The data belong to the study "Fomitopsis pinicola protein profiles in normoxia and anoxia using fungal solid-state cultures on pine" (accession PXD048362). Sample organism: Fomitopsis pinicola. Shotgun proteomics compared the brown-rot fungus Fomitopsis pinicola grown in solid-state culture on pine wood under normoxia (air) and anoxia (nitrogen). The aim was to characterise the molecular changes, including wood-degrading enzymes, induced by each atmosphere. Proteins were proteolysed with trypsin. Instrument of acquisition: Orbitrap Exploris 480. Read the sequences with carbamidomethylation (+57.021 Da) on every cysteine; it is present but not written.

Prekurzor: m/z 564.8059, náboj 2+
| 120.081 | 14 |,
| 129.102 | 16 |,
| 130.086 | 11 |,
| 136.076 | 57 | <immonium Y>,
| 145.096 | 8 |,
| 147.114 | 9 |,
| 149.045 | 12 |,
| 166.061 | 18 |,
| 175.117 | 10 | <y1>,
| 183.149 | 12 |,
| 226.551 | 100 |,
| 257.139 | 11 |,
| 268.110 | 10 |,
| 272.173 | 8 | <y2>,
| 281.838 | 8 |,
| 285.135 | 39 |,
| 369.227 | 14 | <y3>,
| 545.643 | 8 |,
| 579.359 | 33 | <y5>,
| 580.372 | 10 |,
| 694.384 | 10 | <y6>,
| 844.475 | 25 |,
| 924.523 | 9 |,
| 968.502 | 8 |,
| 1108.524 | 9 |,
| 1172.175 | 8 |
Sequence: SAYLDPLPPR (confidence 99%)
Modified residues: none | Theoretical neutral mass: 1127.5975 Da | Precursor mass error: -0.2 ppm | Cleavages seen: 5 of 9 | Protein match: Glucose-methanol-choline oxidoreductase N-terminal domain-containing protein (FOMPIDRAFT_1133514, S8EZC3) | Residues: 262-271